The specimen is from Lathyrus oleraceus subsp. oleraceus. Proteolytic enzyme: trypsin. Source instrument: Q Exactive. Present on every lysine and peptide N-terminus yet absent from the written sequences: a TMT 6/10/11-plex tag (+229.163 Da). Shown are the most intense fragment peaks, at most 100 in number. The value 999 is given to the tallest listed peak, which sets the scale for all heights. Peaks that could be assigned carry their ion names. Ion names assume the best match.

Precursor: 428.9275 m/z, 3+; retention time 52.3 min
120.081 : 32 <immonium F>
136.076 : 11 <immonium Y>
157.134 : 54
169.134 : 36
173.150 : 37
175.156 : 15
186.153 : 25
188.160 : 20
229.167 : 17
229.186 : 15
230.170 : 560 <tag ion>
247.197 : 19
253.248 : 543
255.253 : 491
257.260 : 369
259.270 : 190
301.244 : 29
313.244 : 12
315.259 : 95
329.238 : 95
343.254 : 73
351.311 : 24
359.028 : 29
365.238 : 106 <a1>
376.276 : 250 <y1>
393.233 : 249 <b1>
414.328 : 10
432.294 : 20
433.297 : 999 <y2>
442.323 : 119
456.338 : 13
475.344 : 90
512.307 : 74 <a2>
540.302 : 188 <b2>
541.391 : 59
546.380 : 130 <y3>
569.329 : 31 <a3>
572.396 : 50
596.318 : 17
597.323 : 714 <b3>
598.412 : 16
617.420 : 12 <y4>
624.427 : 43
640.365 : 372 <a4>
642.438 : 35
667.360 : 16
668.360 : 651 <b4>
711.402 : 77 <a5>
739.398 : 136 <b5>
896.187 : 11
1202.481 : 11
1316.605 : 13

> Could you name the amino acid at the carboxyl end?
Lysine, K.

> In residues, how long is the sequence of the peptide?
The peptide is 8 residues long.

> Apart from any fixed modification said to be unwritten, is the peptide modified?
Nope.

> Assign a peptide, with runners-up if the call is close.
YFGAAIGK (confidence 0.99)

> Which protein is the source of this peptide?
Proteasome subunit alpha type (KIW84_012258, A0A9D5BHA0, Pisum sativum), residues 183 to 190.

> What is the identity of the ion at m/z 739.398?
That's b5 at m/z 739.398, in other words the first 5 residues (YFGAA), charge 1+.

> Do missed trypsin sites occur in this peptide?
None present.

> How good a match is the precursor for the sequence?
The m/z should be 428.9287 in theory, so the error is -2.9 ppm.